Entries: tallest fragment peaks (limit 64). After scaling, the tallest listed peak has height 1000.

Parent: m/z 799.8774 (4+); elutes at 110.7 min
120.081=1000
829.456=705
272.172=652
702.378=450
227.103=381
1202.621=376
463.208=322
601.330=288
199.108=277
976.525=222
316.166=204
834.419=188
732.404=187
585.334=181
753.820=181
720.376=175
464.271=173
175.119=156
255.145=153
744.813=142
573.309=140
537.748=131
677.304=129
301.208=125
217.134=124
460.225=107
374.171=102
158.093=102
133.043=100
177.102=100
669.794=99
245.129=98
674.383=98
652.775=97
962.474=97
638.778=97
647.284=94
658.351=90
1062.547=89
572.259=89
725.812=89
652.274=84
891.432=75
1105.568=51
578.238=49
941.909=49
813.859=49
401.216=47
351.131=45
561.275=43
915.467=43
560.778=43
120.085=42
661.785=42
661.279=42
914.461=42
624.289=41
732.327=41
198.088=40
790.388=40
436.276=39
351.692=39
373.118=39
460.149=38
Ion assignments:
y1+	175.119
y2+	272.172
y3+	401.216
y5+	585.334
y6+	732.404
y7+	829.456
y8+	976.525
y9+	1105.568
y10+	1202.621
y11++	658.351
b1+	301.208
b2+	464.271
b3+	601.330
b4+	702.378
b4++	351.692
b6+	914.461
b7++	537.748
b9++	661.279
b11++	753.820
y1-NH3+	158.093
y2-NH3+	255.145
b8-H2O++	572.259
b9-H2O++	652.274
b11-H2O++	744.813
a2+	436.276
a4+	674.383
int TP	199.108
int FP-CO	217.134
int PE	227.103
int FP	245.129
int PFA	316.166
int PDC(cam)	373.118
int PEF	374.171
int PDC(cam)S	460.149
immonium F	120.081
immonium C(cam)	133.043
b9-H2O++ isotope	652.775
b9++ isotope	661.785
b6+ isotope	915.467
Putative peptide: (tmt)-AYHTPDC(cam)SC(cam)QGFIDLPEFPFALEPR - 99%
Mods: a TMT 6/10/11-plex tag on the N-terminus, carbamidomethylation on C7 and carbamidomethylation on C9
Molecular formula: C142[13C]4H211N34[15N]O42S2
Monoisotopic mass: 3195.4997 Da
Bonds covered: 18 of 24
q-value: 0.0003
From protein: Betaine--homocysteine S-methyltransferase 1 (bhmt, Q32LQ4)
Protein positions: 245-269
Measured neutral mass: 3195.480 Da
Specificity: one end was not made by the enzyme

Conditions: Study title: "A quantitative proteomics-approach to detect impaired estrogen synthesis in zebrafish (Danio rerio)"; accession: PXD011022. Sample from Danio rerio. Sample conditions: material: liver; time: 21 days exposure. Proteins were digested with trypsin. MS used: Q Exactive.